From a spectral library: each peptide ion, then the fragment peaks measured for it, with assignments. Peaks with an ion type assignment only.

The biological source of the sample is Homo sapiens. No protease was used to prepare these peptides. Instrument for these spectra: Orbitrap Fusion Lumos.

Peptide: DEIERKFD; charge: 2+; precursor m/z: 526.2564
120.081/2% [F immonium]
217.082/5% [a2]
245.077/6% [b2]
281.113/2% [y2]
565.309/3% [y4]
694.352/10% [y5]
771.400/8% [b6]
807.436/23% [y6]
890.472/9% [a7]
900.458/5% [b7-H2O]
918.472/15% [b7]
936.477/12% [y7]
1051.505/100% [parent]
Certainty: 0.99

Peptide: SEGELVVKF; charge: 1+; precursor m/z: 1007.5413
217.081/36% [b2]
274.102/50% [b3]
294.181/60% [y2]
300.155/77% [internal-GEL]
375.150/19% [a4]
385.134/62% [b4-H2O]
393.248/29% [y3]
399.223/29% [internal-GELV]
403.145/90% [b4]
488.233/44% [a5]
498.218/77% [b5-H2O]
516.227/100% [b5]
587.302/54% [a6]
597.289/41% [b6-H2O]
615.297/54% [b6]
Certainty: 0.99

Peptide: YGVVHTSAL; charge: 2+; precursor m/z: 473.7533
110.071/9% [H immonium]
131.081/6% [internal-SA-CO]
132.102/41% [y1]
136.076/100% [Y immonium]
159.076/5% [internal-SA]
189.087/3% [internal-TS]
193.097/8% [a2]
203.139/9% [y2]
221.092/20% [b2]
237.134/8% [internal-VH]
239.113/8% [internal-HT]
320.158/5% [b3]
326.143/2% [internal-HTS]
329.170/1% [b6^2]
336.202/3% [internal-VVH]
338.181/7% [internal-VHT]
363.681/5% [b7-H2O^2]
372.688/2% [b7^2]
393.223/10% [internal-GVVH]
397.182/4% [internal-HTSA]
425.212/2% [internal-VHTS]
437.250/3% [internal-VVHT]
510.265/10% [y5-H2O]
528.276/22% [y5]
556.289/5% [b5]
609.335/7% [y6-H2O]
627.344/14% [y6]
639.324/1% [b6-H2O]
657.334/2% [b6]
726.421/8% [y7]
744.367/4% [b7]
765.423/16% [y8-H2O]
783.435/45% [y8]
797.391/16% [b8-H2O]
815.398/13% [b8]
Certainty: 0.99